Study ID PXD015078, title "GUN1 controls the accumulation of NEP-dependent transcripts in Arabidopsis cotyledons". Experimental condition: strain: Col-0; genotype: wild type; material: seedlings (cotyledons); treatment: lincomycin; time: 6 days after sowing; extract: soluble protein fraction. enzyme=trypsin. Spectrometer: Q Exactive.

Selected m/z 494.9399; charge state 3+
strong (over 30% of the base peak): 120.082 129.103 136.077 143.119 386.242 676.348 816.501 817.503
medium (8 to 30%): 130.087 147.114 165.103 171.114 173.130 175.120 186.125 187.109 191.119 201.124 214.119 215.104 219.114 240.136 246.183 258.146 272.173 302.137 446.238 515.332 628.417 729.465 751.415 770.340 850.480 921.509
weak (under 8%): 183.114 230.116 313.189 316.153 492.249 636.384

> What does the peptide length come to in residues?
It contains 14 residues.

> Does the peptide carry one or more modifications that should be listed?
No modifications to list.

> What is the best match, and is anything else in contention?
ISDVFAVDIHPAAK - 99%

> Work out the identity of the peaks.
immonium F (120.082); y1-18 (129.103); y1-17 (130.087); y1 (147.114); a2 (173.130); b2-18 (183.114); b2 (201.124); int PAA (240.136); int SDV (302.137); b3 (316.153); y4 (386.242); y6 (636.384); y13-18(2+) (676.348); y7 (751.415); y8 (850.480); y9 (921.509)

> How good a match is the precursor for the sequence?
The theoretical m/z is 494.9366, which gives an error of +6.8 ppm.

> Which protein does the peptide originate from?
Serine acetyltransferase 5 (SAT5, Q42538), residues 172 to 185 (not unique: other genes encoding it, 3).